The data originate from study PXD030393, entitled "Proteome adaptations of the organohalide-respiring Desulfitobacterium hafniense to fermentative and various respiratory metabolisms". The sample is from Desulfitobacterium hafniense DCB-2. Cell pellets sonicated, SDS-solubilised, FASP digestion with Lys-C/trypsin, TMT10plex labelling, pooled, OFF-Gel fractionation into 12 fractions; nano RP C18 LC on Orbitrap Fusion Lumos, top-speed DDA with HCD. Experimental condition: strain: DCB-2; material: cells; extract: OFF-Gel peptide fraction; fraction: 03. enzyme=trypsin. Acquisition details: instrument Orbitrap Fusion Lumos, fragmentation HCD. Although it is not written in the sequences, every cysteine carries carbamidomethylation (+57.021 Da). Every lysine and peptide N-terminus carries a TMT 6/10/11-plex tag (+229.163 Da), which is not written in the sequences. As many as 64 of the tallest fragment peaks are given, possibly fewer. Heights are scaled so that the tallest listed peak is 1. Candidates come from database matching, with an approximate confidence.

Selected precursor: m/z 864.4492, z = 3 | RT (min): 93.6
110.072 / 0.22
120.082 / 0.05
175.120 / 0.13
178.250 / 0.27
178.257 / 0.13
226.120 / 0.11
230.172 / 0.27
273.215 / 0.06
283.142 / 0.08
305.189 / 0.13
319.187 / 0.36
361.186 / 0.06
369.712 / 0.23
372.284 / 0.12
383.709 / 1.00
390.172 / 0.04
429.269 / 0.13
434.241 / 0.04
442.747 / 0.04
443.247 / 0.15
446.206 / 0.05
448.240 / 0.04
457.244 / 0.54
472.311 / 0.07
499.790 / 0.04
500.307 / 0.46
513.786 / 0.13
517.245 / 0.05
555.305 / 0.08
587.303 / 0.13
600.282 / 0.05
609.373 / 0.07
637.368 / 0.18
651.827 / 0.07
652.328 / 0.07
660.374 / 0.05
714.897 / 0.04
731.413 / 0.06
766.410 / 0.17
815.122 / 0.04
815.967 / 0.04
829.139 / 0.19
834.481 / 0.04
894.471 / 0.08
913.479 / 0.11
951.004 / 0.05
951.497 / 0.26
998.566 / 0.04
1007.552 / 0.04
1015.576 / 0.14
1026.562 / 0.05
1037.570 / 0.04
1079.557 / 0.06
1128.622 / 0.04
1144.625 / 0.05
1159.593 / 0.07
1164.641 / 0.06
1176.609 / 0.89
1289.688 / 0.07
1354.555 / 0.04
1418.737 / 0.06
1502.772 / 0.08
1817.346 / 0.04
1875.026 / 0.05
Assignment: AAGAHEFIM[Oxidation]ELPQGYATVVGER
Chance of being right: 99%
Other contenders: nothing close
Chemical formula: C112[13C]4H180N29[15N]O35S | Monoisotopic mass: 2590.3053 Da | Error: +7.9 ppm | Bonds covered: 16 of 21 | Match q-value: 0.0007 | Protein match: ABC transporter related (Dhaf_0340, B8G1N4) | Position in protein: 450-471 | Measured neutral mass: 2590.326 Da
Peaks accounted for: 110.072: Imm-H; 120.082: Imm-F; 175.120: y1; 226.120: int PQ; 230.172: whole tag; 273.215: a1; 283.142: int PQG; 319.187: b5++; 361.186: y3; 383.709: b6++; 390.172: int IM[Oxidation]E; 429.269: b3; 446.206: int PQGY; 448.240: b7-H2O++; 457.244: b7++; 472.311: a4; 500.307: b4; 513.786: b8++; 517.245: int PQGYA; 587.303: b9++; 609.373: a5; 637.368: b5; 651.827: b10++; 652.328: b10++ iso1; 660.374: y6; 731.413: y7; 766.410: b6; 894.471: y8; 913.479: b7; 951.497: y9; 998.566: a8; 1026.562: b8; 1079.557: y10; 1159.593: y11-NH3; 1176.609: y11; 1289.688: y12; 1418.737: y13